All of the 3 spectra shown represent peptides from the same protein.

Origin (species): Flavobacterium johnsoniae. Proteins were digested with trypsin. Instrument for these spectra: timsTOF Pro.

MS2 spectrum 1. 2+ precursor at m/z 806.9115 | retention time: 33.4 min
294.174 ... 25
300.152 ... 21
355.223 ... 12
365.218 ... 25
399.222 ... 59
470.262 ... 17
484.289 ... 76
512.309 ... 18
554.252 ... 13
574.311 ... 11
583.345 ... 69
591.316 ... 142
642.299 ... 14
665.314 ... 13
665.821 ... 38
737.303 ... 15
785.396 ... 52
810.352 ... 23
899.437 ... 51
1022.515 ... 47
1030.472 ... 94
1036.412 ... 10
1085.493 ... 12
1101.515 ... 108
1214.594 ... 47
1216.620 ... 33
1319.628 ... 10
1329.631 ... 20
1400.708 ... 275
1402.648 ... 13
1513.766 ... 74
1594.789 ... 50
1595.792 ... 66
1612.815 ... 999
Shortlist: {"VLADLAMNH[Carbamidomethyl]PEAFK": "90%"}
Peak identities: 365.218 y3 +AFK; 591.316 y5 +PE; 785.396 y6 +H[Carbamidomethyl]; 899.437 y7 +N; 1030.472 y8 +M; 1101.515 y9 +A; 1214.594 y10 +L; 1329.631 y11 +D; 665.314 y11(2+); 1513.766 y13 +LA; 399.222 b4; 512.309 b5 +L; 583.345 b6 +A; 1022.515 b9 +MNH[Carbamidomethyl]; 1319.628 b12 +PEA; 1612.815 precursor

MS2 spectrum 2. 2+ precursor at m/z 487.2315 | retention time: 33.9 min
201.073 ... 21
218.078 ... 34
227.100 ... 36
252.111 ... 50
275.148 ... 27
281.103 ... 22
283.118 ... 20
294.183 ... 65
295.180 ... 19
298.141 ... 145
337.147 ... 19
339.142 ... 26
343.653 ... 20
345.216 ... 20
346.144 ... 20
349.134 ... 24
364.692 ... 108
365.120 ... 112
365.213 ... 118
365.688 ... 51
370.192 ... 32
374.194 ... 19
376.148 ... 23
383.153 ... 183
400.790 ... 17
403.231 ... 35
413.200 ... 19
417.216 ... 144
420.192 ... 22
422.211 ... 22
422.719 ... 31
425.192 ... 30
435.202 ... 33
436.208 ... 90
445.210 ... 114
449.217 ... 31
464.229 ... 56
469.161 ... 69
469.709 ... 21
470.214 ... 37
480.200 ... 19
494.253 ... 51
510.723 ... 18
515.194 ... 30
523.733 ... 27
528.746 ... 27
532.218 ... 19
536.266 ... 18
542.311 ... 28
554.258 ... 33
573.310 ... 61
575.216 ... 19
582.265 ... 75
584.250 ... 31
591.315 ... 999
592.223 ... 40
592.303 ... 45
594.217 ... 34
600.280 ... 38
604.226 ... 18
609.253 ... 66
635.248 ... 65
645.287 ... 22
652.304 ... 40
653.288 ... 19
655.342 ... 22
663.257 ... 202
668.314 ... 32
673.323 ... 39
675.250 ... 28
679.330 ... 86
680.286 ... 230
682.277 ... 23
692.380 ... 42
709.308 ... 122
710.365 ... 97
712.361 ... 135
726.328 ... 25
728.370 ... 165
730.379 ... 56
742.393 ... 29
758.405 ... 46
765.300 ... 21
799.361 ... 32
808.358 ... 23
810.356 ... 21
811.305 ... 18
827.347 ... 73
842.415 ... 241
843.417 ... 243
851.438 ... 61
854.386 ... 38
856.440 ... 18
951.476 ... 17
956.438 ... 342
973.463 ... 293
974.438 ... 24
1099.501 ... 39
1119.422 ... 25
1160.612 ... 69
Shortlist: {"MNHPEAFK": "99%"}
Peak identities: 294.183 y2 +FK; 365.213 y3 +A; 494.253 y4 +E; 591.315 y5 +P; 728.370 y6 +H; 364.692 y6(2+); 842.415 y7 +N; 383.153 b3 +MNH; 480.200 b4 +P; 609.253 b5 +E; 680.286 b6 +A; 827.347 b7 +F; 573.310 y5-18; 710.365 y6-18; 413.200 y7-17(2+); 592.223 b5-17; 663.257 b6-17; 799.361 a7; 973.463 precursor; 252.111 internal NH; 298.141 internal PEA; 435.202 internal HPEA; 445.210 internal PEAF; 843.417 y7 13C

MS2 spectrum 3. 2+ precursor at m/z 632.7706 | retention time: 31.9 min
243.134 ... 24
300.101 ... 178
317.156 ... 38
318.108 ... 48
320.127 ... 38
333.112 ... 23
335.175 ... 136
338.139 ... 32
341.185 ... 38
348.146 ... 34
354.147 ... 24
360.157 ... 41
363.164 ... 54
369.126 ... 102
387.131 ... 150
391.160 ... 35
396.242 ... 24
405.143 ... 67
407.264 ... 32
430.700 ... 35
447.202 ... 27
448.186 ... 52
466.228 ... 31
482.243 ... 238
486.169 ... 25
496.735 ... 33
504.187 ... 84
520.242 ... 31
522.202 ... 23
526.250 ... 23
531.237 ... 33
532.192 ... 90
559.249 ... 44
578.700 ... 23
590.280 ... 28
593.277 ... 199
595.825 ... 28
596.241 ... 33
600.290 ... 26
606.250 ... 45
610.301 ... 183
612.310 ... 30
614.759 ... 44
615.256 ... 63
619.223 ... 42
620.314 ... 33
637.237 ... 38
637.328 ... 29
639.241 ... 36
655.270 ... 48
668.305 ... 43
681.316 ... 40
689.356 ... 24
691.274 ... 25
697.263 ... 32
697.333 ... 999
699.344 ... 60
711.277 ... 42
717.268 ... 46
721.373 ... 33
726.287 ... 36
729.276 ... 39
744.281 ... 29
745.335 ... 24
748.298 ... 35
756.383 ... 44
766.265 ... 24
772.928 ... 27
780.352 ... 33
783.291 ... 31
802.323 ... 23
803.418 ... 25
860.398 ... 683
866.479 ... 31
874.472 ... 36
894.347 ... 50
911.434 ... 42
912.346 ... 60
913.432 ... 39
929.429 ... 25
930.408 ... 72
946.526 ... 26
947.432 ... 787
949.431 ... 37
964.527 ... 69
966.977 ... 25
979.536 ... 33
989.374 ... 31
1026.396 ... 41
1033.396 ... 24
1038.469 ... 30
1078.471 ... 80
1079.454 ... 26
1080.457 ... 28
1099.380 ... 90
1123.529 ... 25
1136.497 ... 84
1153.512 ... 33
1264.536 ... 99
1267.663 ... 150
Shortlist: {"EGMSYSQFMGK": "99%"}
Peak identities: 335.175 y3 +MGK; 482.243 y4 +F; 610.301 y5 +Q; 697.333 y6 +S; 860.398 y7 +Y; 430.700 y7(2+); 947.432 y8 +S; 1078.471 y9 +M; 318.108 b3 +EGM; 405.143 b4 +S; 783.291 b7 +YSQ; 593.277 y5-17; 929.429 y8-18; 930.408 y8-17; 559.249 y10-18(2+); 300.101 b3-18; 387.131 b4-18; 637.237 b6-18; 766.265 b7-17; 912.346 b8-18; 1264.536 precursor; 363.164 internal SQF

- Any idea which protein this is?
  Large ribosomal subunit protein bL20 (rplT, A5FP04).

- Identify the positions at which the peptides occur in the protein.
  EGMSYSQFMGK (72-82), VLADLAMNHPEAFK (94-107), MNHPEAFK (100-107).

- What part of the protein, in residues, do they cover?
  Covered residues: 25/114 (22%).